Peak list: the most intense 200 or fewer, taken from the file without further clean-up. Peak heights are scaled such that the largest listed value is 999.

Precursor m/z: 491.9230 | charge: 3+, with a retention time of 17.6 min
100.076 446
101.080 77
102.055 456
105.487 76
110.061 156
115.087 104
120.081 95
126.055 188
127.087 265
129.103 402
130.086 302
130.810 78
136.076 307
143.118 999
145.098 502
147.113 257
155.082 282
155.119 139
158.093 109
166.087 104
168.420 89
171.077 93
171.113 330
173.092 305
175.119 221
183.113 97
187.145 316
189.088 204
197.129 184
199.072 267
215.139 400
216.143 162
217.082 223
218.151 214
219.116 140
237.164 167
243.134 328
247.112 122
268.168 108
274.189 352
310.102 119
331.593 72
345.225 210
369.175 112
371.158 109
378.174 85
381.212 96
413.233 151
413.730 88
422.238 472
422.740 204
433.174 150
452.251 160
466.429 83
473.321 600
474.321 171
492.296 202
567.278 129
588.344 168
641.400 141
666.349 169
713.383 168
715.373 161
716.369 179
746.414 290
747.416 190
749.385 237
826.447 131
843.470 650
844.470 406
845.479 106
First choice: ATLESEPGTDGLRK
How sure: 90%
Mods: none | Calculated mass: 1472.7471 Da | Matched intensity: 41% | Bonds covered: 6 of 13 | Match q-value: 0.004 | Precursor neutral mass: 1472.747 Da | Order taken from the database: A1-T2, L3-E6, G8-T9, G11-R13
What each peak is:
| m/z | ion |
|---|---|
| 102.055 | imm. E |
| 129.103 | y1-H2O+ |
| 130.086 | y1-NH3+ |
| 145.098 | a2+ |
| 147.113 | y1+ |
| 155.082 | b2-H2O+ |
| 173.092 | b2+ |
| 237.164 | y4++ |
| 268.168 | b3-H2O+ |
| 371.158 | internal-SEPG |
| 413.233 | y8-H2O++ |
| 422.238 | y8++ |
| 422.740 | y8++ iso1 |
| 473.321 | y4+ |
| 474.321 | y4+ iso1 |
| 588.344 | y5+ |
| 746.414 | y7+ |
| 747.416 | y7+ iso1 |
| 826.447 | y8-NH3+ |
| 843.470 | y8+ |
| 844.470 | y8+ iso1 |
| 845.479 | y8+ iso2 |

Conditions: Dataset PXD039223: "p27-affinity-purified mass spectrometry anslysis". Flag-tagged p27 was expressed in HEK293T cells and immunoprecipitated with anti-Flag antibody to identify p27 post-translational modification sites by mass spectrometry. An IgG immunoprecipitation serves as control. Recorded for this sample: organism: Homo sapiens; strain: HEK293T; material: cells; genotype: overexpression of Flag-tagged p27 (CDKN1B); treatment: IgG control immunoprecipitation; extract: immunoprecipitate. The peptides result from digestion with trypsin. Fragmentation: HCD; instrument: Q Exactive HF.